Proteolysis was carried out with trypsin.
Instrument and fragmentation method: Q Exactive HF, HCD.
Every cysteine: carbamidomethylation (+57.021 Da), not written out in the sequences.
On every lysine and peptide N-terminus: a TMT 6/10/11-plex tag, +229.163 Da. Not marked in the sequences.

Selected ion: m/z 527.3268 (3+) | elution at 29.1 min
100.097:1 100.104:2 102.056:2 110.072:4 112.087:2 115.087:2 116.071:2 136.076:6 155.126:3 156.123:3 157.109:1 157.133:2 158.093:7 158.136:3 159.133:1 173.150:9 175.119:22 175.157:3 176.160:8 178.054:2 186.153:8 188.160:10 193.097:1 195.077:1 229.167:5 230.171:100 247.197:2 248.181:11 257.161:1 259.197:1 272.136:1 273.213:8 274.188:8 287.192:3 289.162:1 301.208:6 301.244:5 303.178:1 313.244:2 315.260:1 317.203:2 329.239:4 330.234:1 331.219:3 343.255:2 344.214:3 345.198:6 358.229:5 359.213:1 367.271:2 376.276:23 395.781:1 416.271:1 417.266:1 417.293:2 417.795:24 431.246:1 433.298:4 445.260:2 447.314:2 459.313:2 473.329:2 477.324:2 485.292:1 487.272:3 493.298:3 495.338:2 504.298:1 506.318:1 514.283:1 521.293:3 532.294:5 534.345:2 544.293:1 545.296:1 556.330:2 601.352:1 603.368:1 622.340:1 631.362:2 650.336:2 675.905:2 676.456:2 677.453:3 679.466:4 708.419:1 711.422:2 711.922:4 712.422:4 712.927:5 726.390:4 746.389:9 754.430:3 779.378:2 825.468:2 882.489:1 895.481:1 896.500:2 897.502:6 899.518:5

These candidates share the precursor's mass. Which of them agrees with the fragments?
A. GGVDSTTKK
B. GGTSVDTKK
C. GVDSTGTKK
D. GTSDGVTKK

Which one? B, GGTSVDTKK.

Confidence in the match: 99%
Assigned peaks: {"y1+": 376.276, "y2++": 367.271, "y3++": 417.795, "b1+": 287.192, "b2+": 344.214, "b3+": 445.260, "b4+": 532.294, "b5+": 631.362, "b6+": 746.389, "b4-H2O+": 514.283, "a1+": 259.197, "a3+": 417.266, "a4+": 504.298, "a5+": 603.368, "whole tag": 230.171}